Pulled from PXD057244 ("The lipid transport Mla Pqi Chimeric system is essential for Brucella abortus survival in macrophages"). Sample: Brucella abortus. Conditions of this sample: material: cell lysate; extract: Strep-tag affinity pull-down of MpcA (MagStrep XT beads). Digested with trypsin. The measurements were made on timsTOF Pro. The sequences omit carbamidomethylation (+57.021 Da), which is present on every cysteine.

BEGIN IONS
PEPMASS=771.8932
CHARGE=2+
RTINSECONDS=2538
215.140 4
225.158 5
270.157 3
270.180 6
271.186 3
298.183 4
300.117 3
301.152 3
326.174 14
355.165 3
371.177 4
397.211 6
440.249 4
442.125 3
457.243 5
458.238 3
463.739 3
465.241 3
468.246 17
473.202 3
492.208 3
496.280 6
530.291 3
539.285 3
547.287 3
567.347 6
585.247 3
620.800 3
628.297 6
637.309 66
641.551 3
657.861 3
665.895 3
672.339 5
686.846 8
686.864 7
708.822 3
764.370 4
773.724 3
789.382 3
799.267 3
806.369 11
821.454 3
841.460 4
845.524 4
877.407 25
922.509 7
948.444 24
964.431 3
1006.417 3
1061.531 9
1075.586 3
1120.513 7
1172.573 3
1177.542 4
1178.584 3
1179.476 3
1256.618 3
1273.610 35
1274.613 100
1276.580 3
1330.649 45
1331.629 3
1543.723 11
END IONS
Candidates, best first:
1. VAVPDIAAYDAFYK	99%
Modified residues: none
Molecular formula: C74H107N15O21
Monoisotopic mass: 1541.7766 Da
Bonds covered: 7 of 13
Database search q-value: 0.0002
Species: Brucella abortus
Observed mass: 1541.772 Da
Order not fixed by the main ion series: V1-A2, P4-D5, Y9-A11, F12-K14
Identified fragments:
270.180  b3+
457.243  y3+
468.246  PDIAA internal
628.297  y11-H2O++
637.309  y11++
686.846  y12++
806.369  y6+
877.407  y7+
948.444  y8+
1061.531  y9+
1273.610  y11+